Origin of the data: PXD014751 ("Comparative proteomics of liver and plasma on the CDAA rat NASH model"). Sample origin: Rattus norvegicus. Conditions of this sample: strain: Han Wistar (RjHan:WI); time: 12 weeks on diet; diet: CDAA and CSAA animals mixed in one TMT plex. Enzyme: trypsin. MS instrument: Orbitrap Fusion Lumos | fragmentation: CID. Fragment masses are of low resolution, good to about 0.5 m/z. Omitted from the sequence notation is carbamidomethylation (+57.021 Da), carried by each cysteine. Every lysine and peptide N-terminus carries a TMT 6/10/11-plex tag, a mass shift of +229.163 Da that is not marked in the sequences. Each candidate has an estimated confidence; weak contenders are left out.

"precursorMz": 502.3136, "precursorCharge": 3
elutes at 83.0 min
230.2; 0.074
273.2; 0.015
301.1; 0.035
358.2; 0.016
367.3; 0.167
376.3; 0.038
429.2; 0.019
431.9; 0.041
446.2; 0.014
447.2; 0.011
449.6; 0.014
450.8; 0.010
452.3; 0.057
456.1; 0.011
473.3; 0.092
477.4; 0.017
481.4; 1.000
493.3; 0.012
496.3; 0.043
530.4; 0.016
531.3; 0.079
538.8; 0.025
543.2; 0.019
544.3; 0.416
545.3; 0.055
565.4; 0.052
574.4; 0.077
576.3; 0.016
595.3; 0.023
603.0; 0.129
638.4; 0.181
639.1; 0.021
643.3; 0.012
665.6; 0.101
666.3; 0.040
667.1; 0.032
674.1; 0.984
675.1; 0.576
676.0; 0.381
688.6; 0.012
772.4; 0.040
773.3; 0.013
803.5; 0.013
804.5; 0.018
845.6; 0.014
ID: AGADVEKK
How sure: high, 99%
Modifications: only the fixed ones; Chemical formula: C58[13C]12H120N13[15N]3O19; Theoretical neutral mass: 1503.9229 Da; Error: -2.6 ppm; Backbone bonds with an ion: 7 of 7; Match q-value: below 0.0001; Observed mass: 1503.919 Da
Assignments:
301.1 b1
367.3 y2²⁺
376.3 y1
431.9 y3²⁺
473.3 y4-NH3²⁺
481.4 y4²⁺
538.8 y5²⁺
544.3 b4
545.3 b4+i
574.4 y6²⁺
603.0 y7²⁺
772.4 b6
773.3 b6+i